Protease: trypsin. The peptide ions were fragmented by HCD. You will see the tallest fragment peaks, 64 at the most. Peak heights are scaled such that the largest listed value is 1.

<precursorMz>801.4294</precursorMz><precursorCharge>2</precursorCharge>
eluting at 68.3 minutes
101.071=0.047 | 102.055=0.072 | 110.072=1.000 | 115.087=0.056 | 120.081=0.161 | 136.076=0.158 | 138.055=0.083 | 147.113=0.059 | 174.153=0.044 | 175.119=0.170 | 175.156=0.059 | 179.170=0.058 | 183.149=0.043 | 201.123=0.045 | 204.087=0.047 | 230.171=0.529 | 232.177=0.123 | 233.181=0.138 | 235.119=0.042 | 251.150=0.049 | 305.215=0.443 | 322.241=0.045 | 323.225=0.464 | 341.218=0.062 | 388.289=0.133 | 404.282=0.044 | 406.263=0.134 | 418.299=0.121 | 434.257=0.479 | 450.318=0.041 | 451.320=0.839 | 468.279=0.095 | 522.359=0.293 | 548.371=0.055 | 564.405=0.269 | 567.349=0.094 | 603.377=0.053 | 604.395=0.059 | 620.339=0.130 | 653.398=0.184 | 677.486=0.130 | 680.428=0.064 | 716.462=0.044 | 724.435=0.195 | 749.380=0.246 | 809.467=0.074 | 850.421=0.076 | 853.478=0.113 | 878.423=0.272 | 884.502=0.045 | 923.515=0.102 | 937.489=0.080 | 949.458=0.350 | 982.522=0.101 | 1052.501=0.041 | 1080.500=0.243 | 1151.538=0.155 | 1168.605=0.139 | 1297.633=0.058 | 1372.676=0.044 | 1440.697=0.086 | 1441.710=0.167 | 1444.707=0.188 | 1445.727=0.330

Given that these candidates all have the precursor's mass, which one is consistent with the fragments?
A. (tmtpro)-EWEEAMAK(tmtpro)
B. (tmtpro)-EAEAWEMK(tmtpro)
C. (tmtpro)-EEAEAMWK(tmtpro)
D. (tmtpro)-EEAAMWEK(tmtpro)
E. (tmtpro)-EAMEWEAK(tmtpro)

A. The b and y ions that match come to 14 for A, 4 for B, 4 for C, 4 for D and 6 for E.

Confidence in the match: 99%
Peak annotations: 451.320 is y1 | 434.257 is b1 | 305.215 is intact tag | 949.458 is b5 | 522.359 is y2 | 878.423 is b4 | 749.380 is b3 | 1080.500 is b6 | 724.435 is y4 | 653.398 is y3 | 1151.538 is b7 | 1168.605 is y7 | 406.263 is a1 | 620.339 is b2 | 853.478 is y5 | 982.522 is y6 | 102.055 is Imm-E | 1052.501 is a6